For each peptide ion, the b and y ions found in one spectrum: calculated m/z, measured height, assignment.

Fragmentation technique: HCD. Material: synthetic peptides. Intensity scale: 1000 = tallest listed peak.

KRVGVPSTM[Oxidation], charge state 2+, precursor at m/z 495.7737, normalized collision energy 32
166.053 : 1000 "y1"
267.101 : 410 "y2"
285.203 : 40 "b2"
319.211 : 120 "b6++"
354.133 : 50 "y3"
362.727 : 40 "b7++"
384.272 : 20 "b3"
413.251 : 70 "b8++"
441.293 : 60 "b4"
451.186 : 490 "y4"
540.362 : 870 "b5"
637.414 : 130 "b6"
724.446 : 200 "b7"
825.494 : 180 "b8"

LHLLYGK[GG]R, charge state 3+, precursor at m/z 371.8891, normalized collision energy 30
175.119 : 210 "y1"
209.132 : 120 "y2++"
251.150 : 1000 "b2"
364.234 : 930 "b3"
417.257 : 830 "y2"
474.278 : 280 "y3"
477.318 : 200 "b4"
637.342 : 190 "y4"
640.382 : 20 "b5"
863.510 : 20 "y6"

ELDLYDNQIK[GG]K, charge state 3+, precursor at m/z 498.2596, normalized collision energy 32
147.113 : 500 "y1"
243.134 : 120 "b2"
358.161 : 200 "b3"
389.251 : 1000 "y2"
430.235 : 50 "y6++"
502.335 : 740 "y3"
511.767 : 330 "y7++"
568.309 : 70 "y8++"
630.393 : 260 "y4"
744.436 : 430 "y5"
749.335 : 70 "b6"
859.463 : 780 "y6"
1022.527 : 370 "y7"

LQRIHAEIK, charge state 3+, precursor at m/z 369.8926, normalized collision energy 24
147.113 : 270 "y1"
199.629 : 20 "b3++"
242.150 : 30 "b2"
260.197 : 370 "y2"
299.171 : 70 "y5++"
324.701 : 350 "b5++"
360.219 : 300 "b6++"
389.239 : 50 "y3"
398.251 : 100 "b3"
424.741 : 1000 "b7++"
433.764 : 240 "y7++"
460.277 : 290 "y4"
481.283 : 170 "b8++"
497.793 : 930 "y8++"
511.335 : 70 "b4"
597.336 : 70 "y5"
648.394 : 80 "b5"
710.420 : 20 "y6"
719.431 : 30 "b6"
848.474 : 160 "b7"

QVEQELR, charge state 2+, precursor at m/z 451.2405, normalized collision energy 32
175.119 : 430 "y1"
228.134 : 60 "b2"
288.203 : 340 "y2"
357.177 : 30 "b3"
417.246 : 350 "y3"
545.304 : 420 "y4"
674.347 : 1000 "y5"
773.415 : 130 "y6"

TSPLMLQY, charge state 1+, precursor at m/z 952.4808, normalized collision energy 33
182.081 : 40 "y1"
189.087 : 60 "b2"
286.140 : 150 "b3"
310.140 : 350 "y2"
399.224 : 1000 "b4"
423.224 : 170 "y3"
530.264 : 620 "b5"
554.264 : 80 "y4"
643.348 : 320 "b6"
764.401 : 510 "y6"
771.407 : 50 "b7"

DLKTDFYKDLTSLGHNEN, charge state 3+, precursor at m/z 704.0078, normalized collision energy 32
133.061 : 370 "y1"
229.118 : 280 "b2"
357.213 : 290 "b3"
376.146 : 200 "y3"
458.261 : 260 "b4"
506.261 : 270 "b8++"
513.205 : 400 "y4"
563.774 : 810 "b9++"
570.227 : 690 "y5"
573.288 : 390 "b5"
614.302 : 210 "y11++"
620.316 : 300 "b10++"
670.840 : 70 "b11++"
683.311 : 350 "y6"
695.833 : 100 "y12++"
720.356 : 370 "b6"
769.368 : 170 "y13++"
770.343 : 1000 "y7"
799.409 : 100 "b14++"
826.881 : 180 "y14++"
867.938 : 150 "b15++"
871.390 : 810 "y8"
877.405 : 550 "y15++"
883.420 : 660 "b7"
941.453 : 230 "y16++"
984.474 : 330 "y9"
1011.515 : 130 "b8"
1099.501 : 440 "y10"
1126.542 : 100 "b9"
1227.596 : 120 "y11"

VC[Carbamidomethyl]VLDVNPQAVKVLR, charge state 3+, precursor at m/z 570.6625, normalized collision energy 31
175.119 : 70 "y1"
260.106 : 440 "b2"
288.203 : 60 "y2"
343.240 : 30 "y6++"
359.175 : 120 "b3"
387.271 : 60 "y3"
455.795 : 20 "y8++"
472.259 : 10 "b4"
512.817 : 1000 "y9++"
562.351 : 120 "y10++"
587.286 : 150 "b5"
619.864 : 30 "y11++"
676.406 : 70 "y12++"
686.354 : 130 "b6"
725.941 : 80 "y13++"
805.956 : 20 "y14++"
1024.626 : 540 "y9"
1123.695 : 30 "y10"
1238.722 : 50 "y11"

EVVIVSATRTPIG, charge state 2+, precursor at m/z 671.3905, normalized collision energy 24
229.118 : 340 "b2"
286.176 : 300 "y3"
328.187 : 600 "b3"
387.224 : 130 "y4"
441.271 : 500 "b4"
451.259 : 30 "y9++"
478.282 : 10 "b9++"
507.801 : 30 "y10++"
528.806 : 60 "b10++"
540.339 : 230 "b5"
543.325 : 130 "y5"
557.335 : 40 "y11++"
577.332 : 20 "b11++"
627.371 : 60 "b6"
644.373 : 290 "y6"
698.408 : 20 "b7"
715.410 : 270 "y7"
799.456 : 20 "b8"
802.442 : 1000 "y8"
901.510 : 720 "y9"
955.557 : 120 "b9"
1014.594 : 340 "y10"
1056.605 : 290 "b10"
1113.663 : 120 "y11"